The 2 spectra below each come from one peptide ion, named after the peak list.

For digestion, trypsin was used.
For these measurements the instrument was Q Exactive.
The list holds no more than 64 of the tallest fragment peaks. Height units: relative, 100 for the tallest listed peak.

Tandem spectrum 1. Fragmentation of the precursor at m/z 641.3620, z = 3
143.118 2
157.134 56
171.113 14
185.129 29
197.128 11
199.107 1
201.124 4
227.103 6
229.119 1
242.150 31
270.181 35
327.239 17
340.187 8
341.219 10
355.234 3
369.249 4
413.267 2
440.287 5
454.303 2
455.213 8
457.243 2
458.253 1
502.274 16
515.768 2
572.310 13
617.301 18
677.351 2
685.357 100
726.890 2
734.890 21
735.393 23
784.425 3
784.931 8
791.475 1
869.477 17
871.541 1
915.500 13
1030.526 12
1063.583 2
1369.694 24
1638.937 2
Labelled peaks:
ion	m/z
internal IG-CO	143.118
a(2)	157.134
internal IG	171.113
b(2)	185.129
internal VP	197.128
internal PE-CO	199.107
internal LN[Deamidated]-CO	201.124
internal PE	227.103
internal LN[Deamidated]	229.119
b(3)	242.150
internal GLV	270.181
a(4)	327.239
internal PEL	340.187
b(4)	355.234
internal GLVV	369.249
b(5)	454.303
internal PELN[Deamidated]	455.213
y(9)(2+)	458.253
y(5)	502.274
y(10)(2+)	515.768
y(11)(2+)	572.310
y(6)	617.301
y(13)(2+)	685.357
y(14)(2+)	734.890
y(14)(2+)+i	735.393
y(15)(2+)	784.425
y(17)(2+)	869.477
y(9)	915.500
y(10)	1030.526
Rank 1: AIGLVVPELN[Deamidated]GKLDGAAQR
Est. probability: 0.99

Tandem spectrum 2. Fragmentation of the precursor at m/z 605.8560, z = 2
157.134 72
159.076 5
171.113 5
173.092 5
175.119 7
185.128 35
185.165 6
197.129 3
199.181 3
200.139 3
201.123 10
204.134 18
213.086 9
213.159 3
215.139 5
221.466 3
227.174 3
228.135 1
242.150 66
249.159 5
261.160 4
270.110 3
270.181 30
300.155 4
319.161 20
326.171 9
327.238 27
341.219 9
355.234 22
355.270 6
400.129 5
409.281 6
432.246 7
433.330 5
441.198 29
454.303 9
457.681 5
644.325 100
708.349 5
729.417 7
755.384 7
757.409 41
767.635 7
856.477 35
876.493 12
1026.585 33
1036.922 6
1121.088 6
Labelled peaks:
ion	m/z
a(2)	157.134
internal IG	171.113
b(2)	185.128
internal LV-CO	185.165
internal VP	197.129
y(2)	204.134
internal LV	213.159
b(3)	242.150
internal GLV	270.181
y(3)	319.161
internal VPE	326.171
a(4)	327.238
b(4)	355.234
internal LVVP	409.281
y(4)	432.246
b(5)	454.303
y(7)	757.409
y(8)	856.477
y(10)	1026.585
Rank 1: AIGLVVPELN[Deamidated]GK
Est. probability: 0.99